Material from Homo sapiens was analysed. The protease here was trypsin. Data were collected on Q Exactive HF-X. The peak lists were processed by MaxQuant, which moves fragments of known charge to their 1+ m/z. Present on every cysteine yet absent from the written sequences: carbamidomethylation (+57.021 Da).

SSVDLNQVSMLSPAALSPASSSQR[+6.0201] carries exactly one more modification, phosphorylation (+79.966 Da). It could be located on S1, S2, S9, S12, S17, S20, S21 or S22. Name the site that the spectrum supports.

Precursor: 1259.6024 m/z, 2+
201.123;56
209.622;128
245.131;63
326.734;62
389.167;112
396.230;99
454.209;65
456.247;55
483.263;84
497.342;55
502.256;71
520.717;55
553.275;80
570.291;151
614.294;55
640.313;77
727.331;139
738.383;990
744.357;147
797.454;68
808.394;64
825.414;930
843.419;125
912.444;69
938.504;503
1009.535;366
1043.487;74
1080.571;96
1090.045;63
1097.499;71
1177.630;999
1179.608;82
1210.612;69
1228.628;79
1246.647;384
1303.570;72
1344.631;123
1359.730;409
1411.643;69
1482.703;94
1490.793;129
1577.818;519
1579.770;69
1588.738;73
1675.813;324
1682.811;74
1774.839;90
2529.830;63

The site that agrees with y13+ at 1344.631 and y15+ at 1588.738 is S12 and not S9. Ion(s) y9+ at 938.504, y10+ at 1009.535 and y12+ at 1177.630: match for S12, no match for S17. A modification at S12 accounts for y7+ at 738.383, y9+ at 938.504 and y12+ at 1177.630, whereas one at S20 does not. The site of modification is S12; the peptide is SSVDLNQVSMLS[+79.9663]PAALSPASSSQR[+6.0201].

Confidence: 99%
Assignments:
y3+: 396.230
y4+: 483.263
y5+: 570.291
y7+: 738.383
y8+: 825.414
y9+: 938.504
y10+: 1009.535
y11+: 1080.571
y12+: 1177.630
y13+: 1344.631
y15+: 1588.738
y16+: 1675.813
y17+: 1774.839
b4+: 389.167
b5+: 502.256
b7+: 744.357
b8+: 843.419
y5-NH3+: 553.275
y8-NH3+: 808.394
y13-H3PO4+: 1246.647
y14-H3PO4+: 1359.730
y15-H3PO4+: 1490.793
y16-H3PO4+: 1577.818
b7-NH3+: 727.331
b9-H2O+: 912.444
b10-H2O+: 1043.487
b15-H3PO4+: 1482.703
b17-H3PO4+: 1682.811
parent-H3PO4++: 1210.612
internal LS: 201.123
internal ML: 245.131